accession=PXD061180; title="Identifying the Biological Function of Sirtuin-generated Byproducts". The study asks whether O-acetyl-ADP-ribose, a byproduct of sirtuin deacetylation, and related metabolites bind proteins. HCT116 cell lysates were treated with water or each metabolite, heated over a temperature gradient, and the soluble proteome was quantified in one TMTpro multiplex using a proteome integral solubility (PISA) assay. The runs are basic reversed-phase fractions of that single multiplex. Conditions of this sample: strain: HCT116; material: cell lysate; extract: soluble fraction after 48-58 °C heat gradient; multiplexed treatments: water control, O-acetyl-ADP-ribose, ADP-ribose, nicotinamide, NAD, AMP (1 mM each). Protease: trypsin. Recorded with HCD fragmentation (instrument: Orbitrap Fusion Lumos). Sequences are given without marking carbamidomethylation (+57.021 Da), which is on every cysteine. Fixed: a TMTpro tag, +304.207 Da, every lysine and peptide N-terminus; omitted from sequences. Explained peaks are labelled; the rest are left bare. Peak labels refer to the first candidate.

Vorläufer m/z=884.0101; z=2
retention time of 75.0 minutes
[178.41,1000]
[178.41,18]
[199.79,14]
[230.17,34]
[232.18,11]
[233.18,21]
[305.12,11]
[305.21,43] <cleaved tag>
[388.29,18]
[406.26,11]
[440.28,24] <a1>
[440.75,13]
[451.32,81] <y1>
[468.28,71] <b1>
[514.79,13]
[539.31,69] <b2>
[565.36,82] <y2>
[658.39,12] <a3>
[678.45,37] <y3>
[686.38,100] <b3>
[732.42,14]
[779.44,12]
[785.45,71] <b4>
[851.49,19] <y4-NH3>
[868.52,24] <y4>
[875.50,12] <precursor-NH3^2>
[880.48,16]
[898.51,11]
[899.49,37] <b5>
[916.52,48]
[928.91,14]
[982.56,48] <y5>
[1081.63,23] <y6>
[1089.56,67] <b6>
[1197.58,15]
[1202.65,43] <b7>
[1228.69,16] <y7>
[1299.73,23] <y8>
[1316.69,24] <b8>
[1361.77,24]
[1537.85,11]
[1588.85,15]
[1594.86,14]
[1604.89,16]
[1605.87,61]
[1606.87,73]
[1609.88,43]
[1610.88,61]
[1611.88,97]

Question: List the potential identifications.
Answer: YAFVNW(kyn)INK
Posterior probability: 90%